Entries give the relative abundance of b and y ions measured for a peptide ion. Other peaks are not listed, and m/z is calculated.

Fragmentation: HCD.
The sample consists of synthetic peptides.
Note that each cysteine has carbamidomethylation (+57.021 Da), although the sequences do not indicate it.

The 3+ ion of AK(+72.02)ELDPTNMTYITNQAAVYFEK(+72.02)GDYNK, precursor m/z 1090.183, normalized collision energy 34
1476.701[236] [y12]
1449.693[67] [b12]
1405.663[371] [y11]
1336.609[180] [b11]
1334.626[417] [y10]
1235.558[882] [y9]
1173.546[87] [b10]
1164.546[121] [y19++]
1072.498[721] [b9]
1072.495[721] [y8]
941.457[140] [b8]
925.426[301] [y7]
827.415[81] [b7]
796.384[514] [y6]
629.314[405] [b5]
596.267[426] [y5]
539.246[121] [y4]
514.287[227] [b4]
424.219[267] [y3]
401.203[759] [b3]
272.160[1000] [b2]
261.156[217] [y2]
147.113[202] [y1]

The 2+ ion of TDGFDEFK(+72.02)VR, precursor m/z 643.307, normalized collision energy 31
1184.558[107] [y9]
1069.531[578] [y8]
1012.510[155] [y7]
1012.426[12] [b8]
865.441[1000] [y6]
812.310[5] [b7]
750.414[661] [y5]
536.199[26] [b5]
474.303[194] [y3]
421.172[92] [b4]
274.187[198] [y2]
274.103[488] [b3]
217.082[713] [b2]
175.119[482] [y1]

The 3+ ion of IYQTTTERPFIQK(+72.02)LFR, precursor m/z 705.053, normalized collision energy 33
1120.651[200] [y8]
1000.534[431] [y15++]
919.002[1000] [y14++]
876.530[30] [y6]
854.973[900] [y13++]
804.449[319] [y12++]
763.446[51] [y5]
753.925[149] [y11++]
703.401[73] [y10++]
638.880[115] [y9++]
635.388[65] [y4]
435.271[44] [y3]
405.213[57] [b3]
322.187[51] [y2]
277.155[134] [b2]
175.119[128] [y1]

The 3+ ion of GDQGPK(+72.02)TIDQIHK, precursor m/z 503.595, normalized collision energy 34
1151.642[27] [y9]
1054.589[223] [y8]
854.473[1000] [y7]
753.425[522] [y6]
726.378[56] [y12++]
640.341[974] [y5]
604.835[322] [y10++]
576.325[557] [y9++]
527.798[82] [y8++]
525.314[235] [y4]
455.188[21] [b5]
427.740[74] [y7++]
397.256[192] [y3]
377.216[78] [y6++]
358.136[76] [b4]
320.674[72] [y5++]
301.114[86] [b3]
284.172[819] [y2]
263.161[26] [y4++]
173.056[577] [b2]
147.113[523] [y1]

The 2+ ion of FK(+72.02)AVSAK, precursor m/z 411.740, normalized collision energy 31
676.366[152] [b6]
675.404[442] [y6]
605.329[5] [b5]
518.297[69] [b4]
475.287[1000] [y5]
419.229[183] [b3]
404.250[169] [y4]
348.192[514] [b2]
338.687[48] [b6++]
338.205[112] [y6++]
305.182[312] [y3]
238.147[5] [y5++]
218.150[182] [y2]
147.113[411] [y1]

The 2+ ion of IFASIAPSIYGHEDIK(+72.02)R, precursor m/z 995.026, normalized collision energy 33
1728.891[46] [y15]
1657.854[38] [y14]
1570.822[67] [y13]
1457.738[375] [y12]
1386.705[1000] [b13]
1386.701[1000] [y11]
1289.648[79] [y10]
1202.616[42] [y9]
1089.532[212] [y8]
926.469[150] [y7]
869.448[58] [y6]
864.949[11] [y15++]
829.431[20] [y14++]
732.389[37] [y5]
729.373[79] [y12++]
693.856[198] [b13++]
693.854[198] [y11++]
645.328[9] [y10++]
603.350[64] [b6]
603.346[64] [y4]
601.812[12] [y9++]
545.270[19] [y8++]
532.313[18] [b5]
488.319[128] [y3]
419.229[128] [b4]
375.235[28] [y2]
332.197[101] [b3]
261.160[180] [b2]
175.119[78] [y1]